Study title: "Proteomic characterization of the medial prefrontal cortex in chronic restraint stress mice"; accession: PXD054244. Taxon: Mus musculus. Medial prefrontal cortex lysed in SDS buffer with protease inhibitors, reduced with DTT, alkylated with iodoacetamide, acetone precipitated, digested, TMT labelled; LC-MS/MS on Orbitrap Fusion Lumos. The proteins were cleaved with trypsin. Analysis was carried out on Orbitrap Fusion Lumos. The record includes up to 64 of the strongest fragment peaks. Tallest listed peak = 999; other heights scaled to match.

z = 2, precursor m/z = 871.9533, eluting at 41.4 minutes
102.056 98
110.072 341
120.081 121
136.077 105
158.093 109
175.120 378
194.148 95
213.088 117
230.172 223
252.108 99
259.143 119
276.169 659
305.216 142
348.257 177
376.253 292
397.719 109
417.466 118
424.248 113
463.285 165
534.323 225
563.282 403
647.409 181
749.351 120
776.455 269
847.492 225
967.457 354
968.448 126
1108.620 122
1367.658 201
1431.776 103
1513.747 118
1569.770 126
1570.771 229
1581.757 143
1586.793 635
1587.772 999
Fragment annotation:
ion	m/z
y1	175.120
y2	276.169
y5	563.282
y7	749.351
y9	967.457
y13	1367.658
b1	376.253
b2	463.285
b3	534.323
b4	647.409
b5	776.455
b6	847.492
y1-NH3	158.093
y2-NH3	259.143
a1	348.257
immonium E	102.056
immonium F	120.081
cleaved tag	305.216
Peptide: (+304.21)-ASALEAFGESAETR
Assignment confidence: 99%
Modified residues: a TMTpro tag on the N-terminus
Molecular formula: C68[13C]7H120N18[15N]2O27
Matched intensity: 52%
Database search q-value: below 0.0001
From protein: Tubulin-specific chaperone D (Tbcd, Q8BYA0)
Protein positions: 24-37